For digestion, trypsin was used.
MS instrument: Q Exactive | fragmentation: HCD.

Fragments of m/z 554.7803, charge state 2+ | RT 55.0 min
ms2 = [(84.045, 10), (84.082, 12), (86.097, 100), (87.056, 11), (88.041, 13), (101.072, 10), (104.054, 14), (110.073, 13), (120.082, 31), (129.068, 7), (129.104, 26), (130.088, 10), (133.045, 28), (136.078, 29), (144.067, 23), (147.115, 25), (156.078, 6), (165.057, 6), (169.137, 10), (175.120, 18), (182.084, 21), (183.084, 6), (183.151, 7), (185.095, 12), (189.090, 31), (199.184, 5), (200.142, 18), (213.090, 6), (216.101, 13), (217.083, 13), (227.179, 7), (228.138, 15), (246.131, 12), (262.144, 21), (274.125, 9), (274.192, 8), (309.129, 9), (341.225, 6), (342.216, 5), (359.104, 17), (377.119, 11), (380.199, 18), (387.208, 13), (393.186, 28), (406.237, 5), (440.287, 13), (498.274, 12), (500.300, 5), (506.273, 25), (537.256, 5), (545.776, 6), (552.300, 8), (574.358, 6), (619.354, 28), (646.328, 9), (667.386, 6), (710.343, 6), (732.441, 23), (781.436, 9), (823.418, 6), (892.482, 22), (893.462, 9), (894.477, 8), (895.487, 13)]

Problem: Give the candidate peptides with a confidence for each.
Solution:
  DTC[+57.0215]LLLMDK (0.99)

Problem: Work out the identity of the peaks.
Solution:
* 147.115 = y1+
* 262.144 = y2+
* 393.186 = y3+
* 506.273 = y4+
* 619.354 = y5+
* 732.441 = y6+
* 892.482 = y7+
* 217.083 = b2+
* 377.119 = b3+
* 129.104 = y1-H2O+
* 130.088 = y1-NH3+
* 359.104 = b3-H2O+
* 88.041 = a1+
* 189.090 = a2+
* 545.776 = precursor-H2O++
* 387.208 = int C[+57.0215]LL
* 500.300 = int C[+57.0215]LLL
* 84.082 = K-NH3 immonium
* 86.097 = L/I immonium
* 104.054 = M immonium
* 133.045 = C(cam) immonium

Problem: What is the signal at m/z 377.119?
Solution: m/z 377.119, ion b3+, the first 3 residues (DTC), charge 1+.

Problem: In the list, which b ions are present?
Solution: b2 and b3.

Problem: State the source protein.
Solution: Tyrosine-protein phosphatase non-receptor type 1 (PTPN1, P18031), residues 229 to 237.